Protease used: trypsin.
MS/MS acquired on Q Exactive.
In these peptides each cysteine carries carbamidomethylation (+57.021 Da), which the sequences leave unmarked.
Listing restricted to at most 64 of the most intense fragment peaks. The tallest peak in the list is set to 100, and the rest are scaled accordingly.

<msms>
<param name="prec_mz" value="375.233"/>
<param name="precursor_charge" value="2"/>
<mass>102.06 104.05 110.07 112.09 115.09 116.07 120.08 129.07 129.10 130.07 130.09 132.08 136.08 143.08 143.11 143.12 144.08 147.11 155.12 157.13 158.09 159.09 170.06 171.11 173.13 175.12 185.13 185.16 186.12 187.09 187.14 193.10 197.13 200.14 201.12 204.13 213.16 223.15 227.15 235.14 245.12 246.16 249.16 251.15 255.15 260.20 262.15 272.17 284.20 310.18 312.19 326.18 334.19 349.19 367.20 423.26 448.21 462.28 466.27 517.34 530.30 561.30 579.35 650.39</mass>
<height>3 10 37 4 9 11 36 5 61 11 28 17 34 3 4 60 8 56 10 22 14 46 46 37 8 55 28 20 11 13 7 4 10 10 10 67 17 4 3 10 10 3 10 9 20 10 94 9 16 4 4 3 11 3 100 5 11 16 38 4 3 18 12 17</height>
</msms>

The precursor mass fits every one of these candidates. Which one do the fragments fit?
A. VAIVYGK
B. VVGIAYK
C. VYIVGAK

The answer is A, VAIVYGK. Matched b and y ions stand at 8 for A, 3 for B and 2 for C.

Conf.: 99%
Annotated peaks: 129.10 is y1-H2O; 130.09 is y1-NH3; 136.08 is Imm-Y; 143.12 is a2; 147.11 is y1; 171.11 is b2; 186.12 is y2-H2O; 204.13 is y2; 284.20 is b3; 349.19 is y3-H2O; 367.20 is y3; 466.27 is y4; 579.35 is y5; 650.39 is y6